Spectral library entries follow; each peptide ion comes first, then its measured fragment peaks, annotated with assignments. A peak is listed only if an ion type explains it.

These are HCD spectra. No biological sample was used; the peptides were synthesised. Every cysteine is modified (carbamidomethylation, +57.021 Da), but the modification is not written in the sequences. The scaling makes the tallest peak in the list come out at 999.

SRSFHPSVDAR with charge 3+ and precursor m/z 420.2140
110.071, int 478 (Imm-H)
112.087, int 25 (Imm-R-NH3)
120.081, int 48 (Imm-F)
157.097, int 102 (int(PS-CO))
158.092, int 33 (y1-NH3)
167.081, int 30 (int(PS-H2O))
175.119, int 147 (y1)
185.092, int 118 (int(PS))
227.114, int 73 (b2-NH3)
229.129, int 40 (y2-NH3)
244.141, int 44 (b2)
246.156, int 999 (y2)
266.150, int 37 (int(PSV-H2O))
284.160, int 21 (int(PSV))
302.135, int 25 (int(SVD))
308.152, int 98 (b5^2)
322.671, int 329 (y6^2)
331.171, int 82 (b3)
344.159, int 26 (y3-NH3)
361.183, int 107 (y3)
391.191, int 75 (b7-H2O^2)
399.186, int 137 (int(PSVD))
414.213, int 25 (parent-H2O^3)
450.245, int 264 (a4)
460.250, int 193 (y4)
478.241, int 385 (b4)
507.244, int 64 (b9^2)
529.271, int 40 (y5-H2O)
547.283, int 743 (y5)
587.304, int 517 (a5)
598.279, int 23 (b5-NH3)
615.299, int 697 (b5)
626.325, int 58 (y6-H2O)
644.336, int 440 (y6)
Probability correct: 99%